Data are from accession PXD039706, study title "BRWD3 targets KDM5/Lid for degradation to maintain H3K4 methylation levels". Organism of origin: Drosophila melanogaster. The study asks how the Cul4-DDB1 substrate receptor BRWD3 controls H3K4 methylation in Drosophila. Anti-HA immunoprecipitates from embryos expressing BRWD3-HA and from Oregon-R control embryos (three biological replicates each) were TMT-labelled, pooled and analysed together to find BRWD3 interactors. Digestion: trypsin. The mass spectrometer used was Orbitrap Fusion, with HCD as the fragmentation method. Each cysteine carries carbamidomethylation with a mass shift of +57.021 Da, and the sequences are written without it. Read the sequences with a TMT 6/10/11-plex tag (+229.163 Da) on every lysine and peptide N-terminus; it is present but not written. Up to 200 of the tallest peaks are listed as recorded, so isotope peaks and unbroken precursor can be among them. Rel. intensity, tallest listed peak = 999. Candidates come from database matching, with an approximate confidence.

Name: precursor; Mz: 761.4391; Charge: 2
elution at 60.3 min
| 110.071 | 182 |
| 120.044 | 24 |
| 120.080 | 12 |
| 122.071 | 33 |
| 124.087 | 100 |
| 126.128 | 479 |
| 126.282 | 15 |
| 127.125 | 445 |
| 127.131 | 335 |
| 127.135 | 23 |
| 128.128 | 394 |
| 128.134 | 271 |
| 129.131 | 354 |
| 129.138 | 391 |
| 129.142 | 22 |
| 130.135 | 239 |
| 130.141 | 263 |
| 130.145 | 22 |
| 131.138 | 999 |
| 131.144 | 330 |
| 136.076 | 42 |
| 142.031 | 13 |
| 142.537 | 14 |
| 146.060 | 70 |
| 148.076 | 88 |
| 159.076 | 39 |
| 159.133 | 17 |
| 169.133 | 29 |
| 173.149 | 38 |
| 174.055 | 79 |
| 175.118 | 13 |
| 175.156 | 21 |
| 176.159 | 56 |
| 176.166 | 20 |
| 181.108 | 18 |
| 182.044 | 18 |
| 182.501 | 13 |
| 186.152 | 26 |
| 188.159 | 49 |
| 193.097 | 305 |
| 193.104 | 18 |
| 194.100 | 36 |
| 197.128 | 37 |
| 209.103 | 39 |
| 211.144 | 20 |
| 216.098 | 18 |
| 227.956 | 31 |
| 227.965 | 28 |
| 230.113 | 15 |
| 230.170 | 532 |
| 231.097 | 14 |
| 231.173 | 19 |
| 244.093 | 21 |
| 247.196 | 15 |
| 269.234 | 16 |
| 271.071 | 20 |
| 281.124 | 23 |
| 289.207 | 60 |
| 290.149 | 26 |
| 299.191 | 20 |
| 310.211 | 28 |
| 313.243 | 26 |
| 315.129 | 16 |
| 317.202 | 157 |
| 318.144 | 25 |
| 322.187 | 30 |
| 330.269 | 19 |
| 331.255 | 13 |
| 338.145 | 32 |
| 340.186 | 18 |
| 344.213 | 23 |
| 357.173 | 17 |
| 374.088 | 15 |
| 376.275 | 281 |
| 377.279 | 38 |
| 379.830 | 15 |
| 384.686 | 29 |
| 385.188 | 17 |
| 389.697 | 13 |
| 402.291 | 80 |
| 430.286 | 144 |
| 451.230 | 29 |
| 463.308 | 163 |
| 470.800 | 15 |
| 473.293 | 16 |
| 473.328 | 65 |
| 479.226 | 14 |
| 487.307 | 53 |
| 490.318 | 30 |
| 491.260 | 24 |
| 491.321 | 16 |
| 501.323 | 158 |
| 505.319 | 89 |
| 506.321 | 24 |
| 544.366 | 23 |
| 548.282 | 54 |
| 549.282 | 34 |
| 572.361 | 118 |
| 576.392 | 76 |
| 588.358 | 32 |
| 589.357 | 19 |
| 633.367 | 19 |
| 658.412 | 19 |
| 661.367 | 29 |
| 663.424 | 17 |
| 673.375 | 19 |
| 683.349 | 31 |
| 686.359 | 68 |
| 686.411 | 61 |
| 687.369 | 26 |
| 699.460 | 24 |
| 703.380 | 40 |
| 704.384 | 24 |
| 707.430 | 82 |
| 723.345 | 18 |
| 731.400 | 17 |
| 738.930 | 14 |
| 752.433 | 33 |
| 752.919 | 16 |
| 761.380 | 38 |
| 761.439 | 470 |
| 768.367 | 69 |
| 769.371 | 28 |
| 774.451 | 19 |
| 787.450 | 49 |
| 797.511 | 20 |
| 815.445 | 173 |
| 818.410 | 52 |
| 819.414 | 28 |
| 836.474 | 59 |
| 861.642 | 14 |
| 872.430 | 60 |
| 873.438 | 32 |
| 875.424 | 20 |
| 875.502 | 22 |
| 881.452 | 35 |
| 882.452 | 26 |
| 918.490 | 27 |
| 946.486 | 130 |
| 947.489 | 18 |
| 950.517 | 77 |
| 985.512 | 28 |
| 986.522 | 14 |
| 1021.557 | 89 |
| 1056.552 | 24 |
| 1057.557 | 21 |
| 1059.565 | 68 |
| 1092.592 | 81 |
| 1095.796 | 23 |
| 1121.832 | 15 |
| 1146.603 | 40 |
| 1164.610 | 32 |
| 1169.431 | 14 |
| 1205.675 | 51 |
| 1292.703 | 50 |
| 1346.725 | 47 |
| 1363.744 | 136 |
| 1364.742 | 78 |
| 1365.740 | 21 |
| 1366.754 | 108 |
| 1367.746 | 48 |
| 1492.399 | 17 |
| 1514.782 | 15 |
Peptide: SLAANEMLSK
Confidence: 0.99
Modifications: only the fixed ones; Theoretical neutral mass: 1520.8638 Da; Precursor mass error: -0.1 ppm; Share of listed intensity explained: 66%; Bonds covered: 9 of 9; Taxon: Drosophila melanogaster; Residues the ladder does not order: none
Labelled peaks:
131.138 → reporter
230.170 → whole tag
126.128 → reporter
761.439 → parent++
127.125 → reporter
128.128 → reporter
129.138 → reporter
129.131 → reporter
127.131 → reporter
131.144 → reporter
376.275 → y1+
128.134 → reporter
130.141 → reporter
130.135 → reporter
815.445 → b6+
463.308 → y2+
501.323 → b3+
317.202 → b1+
430.286 → b2+
946.486 → b7+
572.361 → b4+
1021.557 → y7+
707.430 → y4+
1092.592 → y8+
402.291 → a2+
950.517 → y6+
576.392 → y3+
1059.565 → b8+
473.328 → a3+
289.207 → a1+
836.474 → y5+
1205.675 → y9+
787.450 → a6+
1146.603 → b9+
377.279 → y1+ 13C
752.433 → parent-H2O++
918.490 → a7+
127.135 → reporter
544.366 → a4+
130.145 → reporter
129.142 → reporter
231.173 → whole tag 13C
947.489 → b7+ 13C
315.129 → int(ANE)
752.919 → parent-NH3++